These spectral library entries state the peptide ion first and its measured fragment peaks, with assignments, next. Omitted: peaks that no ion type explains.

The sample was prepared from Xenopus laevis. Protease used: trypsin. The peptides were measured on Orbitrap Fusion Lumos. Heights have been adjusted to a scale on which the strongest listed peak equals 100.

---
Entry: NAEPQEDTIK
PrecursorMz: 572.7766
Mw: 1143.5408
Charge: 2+
mass_to_charge: [959.482, 941.470, 830.430, 812.408, 733.370, 605.316, 563.767, 476.272, 470.192, 415.719, 361.246, 315.131, 298.104, 297.120, 258.109, 240.099, 230.114, 226.119, 201.087, 186.087, 173.093, 169.061, 158.092, 147.113, 130.086, 129.102, 102.055, 101.071]
RelativeIntensity: [5.7, 2.5, 44.1, 2.4, 2.6, 3.9, 2.4, 5.1, 5.7, 6.1, 4.8, 45.9, 15.2, 4.7, 10.1, 5.3, 3.9, 14.0, 6.9, 100.0, 2.9, 25.0, 63.5, 22.5, 10.5, 19.2, 37.4, 5.5]
ion: ["y8", "y8-18", "y7", "y7-18", "y6", "y5", "prec-18^2", "y4", "PQED internal", "y7^2", "y3", "b3", "b3-17", "b3-18", "QE internal", "QE-18 internal", "QE-28 internal", "PQ internal", "AE internal", "b2", "AE-28 internal", "b2-17", "a2", "y1", "y1-17", "y1-18", "imm(E)", "imm(Q)"]
How sure: 0.99